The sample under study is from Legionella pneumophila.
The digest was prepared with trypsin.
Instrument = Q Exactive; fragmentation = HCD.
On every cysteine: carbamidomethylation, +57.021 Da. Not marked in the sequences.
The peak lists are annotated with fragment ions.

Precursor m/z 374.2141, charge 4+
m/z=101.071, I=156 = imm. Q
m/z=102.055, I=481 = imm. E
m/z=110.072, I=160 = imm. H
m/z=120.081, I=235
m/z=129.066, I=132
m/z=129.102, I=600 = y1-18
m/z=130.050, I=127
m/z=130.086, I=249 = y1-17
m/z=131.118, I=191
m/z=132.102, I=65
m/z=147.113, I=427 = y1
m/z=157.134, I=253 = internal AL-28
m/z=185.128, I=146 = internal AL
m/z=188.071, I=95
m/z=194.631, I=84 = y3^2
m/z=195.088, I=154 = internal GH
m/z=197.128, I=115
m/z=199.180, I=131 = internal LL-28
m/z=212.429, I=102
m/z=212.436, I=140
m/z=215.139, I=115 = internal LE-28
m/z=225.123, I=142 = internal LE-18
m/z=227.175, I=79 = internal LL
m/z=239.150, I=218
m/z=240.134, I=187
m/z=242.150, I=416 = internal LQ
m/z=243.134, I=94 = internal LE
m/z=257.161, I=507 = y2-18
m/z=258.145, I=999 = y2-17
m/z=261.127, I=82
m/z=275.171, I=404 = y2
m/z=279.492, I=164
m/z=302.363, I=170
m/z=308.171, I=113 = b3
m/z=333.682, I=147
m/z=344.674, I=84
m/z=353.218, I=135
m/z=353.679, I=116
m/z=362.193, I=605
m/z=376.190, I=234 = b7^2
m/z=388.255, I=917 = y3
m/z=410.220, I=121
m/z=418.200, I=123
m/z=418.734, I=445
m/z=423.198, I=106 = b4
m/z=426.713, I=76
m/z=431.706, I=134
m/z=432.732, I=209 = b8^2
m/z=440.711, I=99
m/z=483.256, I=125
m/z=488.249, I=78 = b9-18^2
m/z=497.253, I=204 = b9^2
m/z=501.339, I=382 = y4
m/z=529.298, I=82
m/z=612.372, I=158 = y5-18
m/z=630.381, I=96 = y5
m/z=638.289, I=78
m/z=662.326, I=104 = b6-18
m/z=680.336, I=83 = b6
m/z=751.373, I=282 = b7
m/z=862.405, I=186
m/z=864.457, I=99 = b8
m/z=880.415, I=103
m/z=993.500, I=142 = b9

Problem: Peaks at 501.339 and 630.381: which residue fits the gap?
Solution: The interval measures 129.042 and matches glutamate (E), residue mass 129.043.

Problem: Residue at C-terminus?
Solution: Residue: lysine (K).

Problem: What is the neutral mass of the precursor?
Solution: That works out to 1492.827 Da: (m/z − 1.00728) × 4.

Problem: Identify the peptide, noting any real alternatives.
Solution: IGHDKEALELLQK (99%)

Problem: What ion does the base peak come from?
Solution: At m/z 258.145 the ion is y2-17, which denotes the last 2 residues (QK), charge 1+ after loss of ammonia.

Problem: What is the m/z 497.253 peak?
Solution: m/z 497.253, ion b9^2, the first 9 residues (IGHDKEALE), charge 2+.

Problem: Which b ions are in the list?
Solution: b3, b4, b6, b7, b8 and b9.

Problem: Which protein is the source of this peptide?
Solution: Fimbrial biogenesis and twitching motility protein PilF (lpg1546, Q5ZV94), residues 192 to 204.